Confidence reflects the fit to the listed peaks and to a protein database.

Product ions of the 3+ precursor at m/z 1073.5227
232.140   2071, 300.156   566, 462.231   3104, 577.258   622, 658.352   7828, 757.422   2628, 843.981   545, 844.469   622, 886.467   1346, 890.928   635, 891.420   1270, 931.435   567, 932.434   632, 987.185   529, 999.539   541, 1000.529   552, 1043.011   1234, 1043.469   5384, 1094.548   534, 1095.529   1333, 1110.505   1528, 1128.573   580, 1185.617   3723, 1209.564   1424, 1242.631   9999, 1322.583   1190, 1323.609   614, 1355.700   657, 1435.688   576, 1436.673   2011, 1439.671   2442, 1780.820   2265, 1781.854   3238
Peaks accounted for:
  232.140 y2
  300.156 internal GEL
  658.352 y6
  757.422 y7
  886.467 y8
  932.434 b17 2+
  999.539 y9
  1110.505 b21 2+
  1128.573 y10
  1185.617 y11
  1242.631 y12
  1355.700 y13
Best hit: DGKHLYCEVPISYTDAALGGELEVPTLDGR
Est. probability: 90%
Close rivals: none in contention
Modified residues: none
Formula: C141H220N36O48S
Calculated monoisotopic mass: 3217.5601 Da
Precursor error: -4.3 ppm
Explained intensity: 51%
Cleavages seen: 9 of 29
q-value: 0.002
Neutral mass: 3217.546 Da
Residues whose order the peaks leave open: D1-A17, P25-D28, G29-R30

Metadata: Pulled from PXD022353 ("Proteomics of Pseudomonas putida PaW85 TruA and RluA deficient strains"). The sample was prepared from Pseudomonas putida KT2440. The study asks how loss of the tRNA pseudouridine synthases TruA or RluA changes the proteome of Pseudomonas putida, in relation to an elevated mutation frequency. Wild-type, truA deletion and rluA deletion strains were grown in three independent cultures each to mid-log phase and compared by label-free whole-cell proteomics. Proteins were subjected to digestion with trypsin. These spectra were measured on LTQ Orbitrap XL.